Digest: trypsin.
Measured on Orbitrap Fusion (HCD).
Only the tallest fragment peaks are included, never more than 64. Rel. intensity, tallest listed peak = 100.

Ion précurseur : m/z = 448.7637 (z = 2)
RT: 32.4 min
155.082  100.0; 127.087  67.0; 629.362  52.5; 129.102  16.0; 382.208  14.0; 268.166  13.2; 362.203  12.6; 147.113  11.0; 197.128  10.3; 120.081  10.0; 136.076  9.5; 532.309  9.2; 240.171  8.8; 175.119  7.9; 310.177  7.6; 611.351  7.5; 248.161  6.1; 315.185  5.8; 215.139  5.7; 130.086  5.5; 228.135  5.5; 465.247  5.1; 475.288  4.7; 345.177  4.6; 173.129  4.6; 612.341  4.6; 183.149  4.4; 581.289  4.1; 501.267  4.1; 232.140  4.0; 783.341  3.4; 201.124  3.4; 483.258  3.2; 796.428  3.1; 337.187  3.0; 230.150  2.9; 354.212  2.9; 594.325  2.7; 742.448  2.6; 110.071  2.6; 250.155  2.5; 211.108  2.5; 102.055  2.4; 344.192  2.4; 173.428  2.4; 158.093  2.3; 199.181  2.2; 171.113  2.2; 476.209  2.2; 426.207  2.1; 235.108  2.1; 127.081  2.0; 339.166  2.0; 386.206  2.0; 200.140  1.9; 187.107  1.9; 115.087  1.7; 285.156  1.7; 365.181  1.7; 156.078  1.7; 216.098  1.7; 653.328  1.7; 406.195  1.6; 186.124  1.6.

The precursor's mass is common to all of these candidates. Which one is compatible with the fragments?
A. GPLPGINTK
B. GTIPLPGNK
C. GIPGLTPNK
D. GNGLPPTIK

A (GPLPGINTK). Matching b and y ions: 10 for A, 1 for B, 5 for C and 1 for D.

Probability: 0.98
Peak assignments: 127.087 a2+, 129.102 y1-H2O+, 130.086 y1-NH3+, 147.113 y1+, 155.082 b2+, 171.113 internal GI, 200.140 internal IN-CO, 216.098 internal NT, 228.135 internal IN, 230.150 y2-H2O+, 240.171 a3+, 248.161 y2+, 250.155 b3-H2O+, 268.166 b3+, 285.156 internal GIN, 315.185 y6++, 344.192 y3-H2O+, 345.177 y3-NH3+, 362.203 y3+, 382.208 internal PGIN, 386.206 internal GINT, 475.288 y4+, 483.258 internal PGINT, 532.309 y5+, 611.351 y6-H2O+, 612.341 y6-NH3+, 629.362 y6+, 742.448 y7+